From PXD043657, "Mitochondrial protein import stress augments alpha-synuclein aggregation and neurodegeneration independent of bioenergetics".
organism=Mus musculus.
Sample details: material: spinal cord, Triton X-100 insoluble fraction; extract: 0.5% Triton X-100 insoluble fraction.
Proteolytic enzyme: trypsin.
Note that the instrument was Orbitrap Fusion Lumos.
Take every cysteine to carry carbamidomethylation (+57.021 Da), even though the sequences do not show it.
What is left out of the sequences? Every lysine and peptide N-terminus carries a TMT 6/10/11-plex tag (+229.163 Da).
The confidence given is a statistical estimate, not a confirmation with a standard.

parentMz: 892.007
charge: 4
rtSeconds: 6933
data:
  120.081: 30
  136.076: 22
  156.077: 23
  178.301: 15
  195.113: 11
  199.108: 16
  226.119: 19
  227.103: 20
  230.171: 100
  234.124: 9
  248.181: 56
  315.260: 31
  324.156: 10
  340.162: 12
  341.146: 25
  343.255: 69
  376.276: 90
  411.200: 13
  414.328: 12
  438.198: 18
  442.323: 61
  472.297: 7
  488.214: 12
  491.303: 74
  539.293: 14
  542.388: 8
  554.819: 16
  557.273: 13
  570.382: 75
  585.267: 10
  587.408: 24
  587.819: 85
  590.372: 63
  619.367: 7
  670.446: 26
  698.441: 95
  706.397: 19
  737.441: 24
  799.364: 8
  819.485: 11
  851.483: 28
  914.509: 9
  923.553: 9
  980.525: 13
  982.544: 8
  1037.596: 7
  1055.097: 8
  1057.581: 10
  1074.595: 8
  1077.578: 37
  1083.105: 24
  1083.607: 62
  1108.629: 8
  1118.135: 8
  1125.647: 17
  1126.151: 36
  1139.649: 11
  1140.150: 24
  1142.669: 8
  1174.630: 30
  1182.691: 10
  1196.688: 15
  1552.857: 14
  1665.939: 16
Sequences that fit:
  LVQQPQNASTFINRPALGILPPENFVDK 99%
Modified residues: only the fixed ones
Chemical formula: C157[13C]8H264N40[15N]2O45
Explained intensity: 75%
Cleavages seen: 17 of 27
Protein: 4-aminobutyrate aminotransferase, mitochondrial (Abat, P61922)
Residues: 115-142
Measured neutral mass: 3563.999 Da
Residues whose order the peaks leave open: P5-Q6, S9-G18
Annotated peaks: y1 (376.28), y2 (491.30), y3 (590.37), y4 (737.44), y5 (851.48), y6 (980.53), y7 (1077.58), y7^2+ (539.29), y8 (1174.63), y8^2+ (587.82), b1 (343.26), b2 (442.32), b3 (570.38), b4 (698.44), b6 (923.55), b7 (1037.60), b8 (1108.63), b18^2+ (1083.11), b19^2+ (1139.65), y18-18^2+ (1126.15), b18-17^2+ (1074.60), a1 (315.26), a2 (414.33), a3 (542.39), a4 (670.45), internal-PP (195.11), internal-PE-28 (199.11), internal-QP (226.12), internal-PE (227.10), internal-PPE (324.16), internal-PQN (340.16), internal-PEN (341.15), internal-PQNA (411.20), internal-PPEN (438.20), internal-PENF (488.21), internal-PPENF (585.27), F immonium (120.08), whole tag (230.17), b19^2+ M+1 (1140.15)